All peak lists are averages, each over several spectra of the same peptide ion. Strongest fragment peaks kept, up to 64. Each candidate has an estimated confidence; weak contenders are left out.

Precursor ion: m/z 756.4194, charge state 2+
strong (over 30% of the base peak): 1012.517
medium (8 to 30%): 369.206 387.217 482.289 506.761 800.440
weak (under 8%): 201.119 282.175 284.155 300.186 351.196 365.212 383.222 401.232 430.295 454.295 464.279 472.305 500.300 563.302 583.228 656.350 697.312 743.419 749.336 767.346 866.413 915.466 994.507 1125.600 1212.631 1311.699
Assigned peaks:
mz,ion
201.119,b2
282.175,b3-H2O
300.186,b3
369.206,b4-H2O
387.217,b4
430.295,y4
472.305,a5
482.289,b5-H2O
500.300,b5
506.761,y10²⁺
563.302,y11²⁺
583.228,internal PN[+0.9840]GPSE
656.350,y13²⁺
743.419,y7
800.440,y8
915.466,y9
994.507,y10-H2O
1012.517,y10
1125.600,y11
1212.631,y12
1311.699,y13
Proposed sequence: TVVSIPN[+0.9840]GPSELAVK
How sure: 99%
Calculated mass: 1510.8243 Da; Matched intensity: 87%; Backbone bonds with an ion: 8 of 14; Stretches of unproven order: T1-V2, P9-E11, L12-K15

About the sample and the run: Material from Zea mays was analysed. MS2 fragmentation method: CID.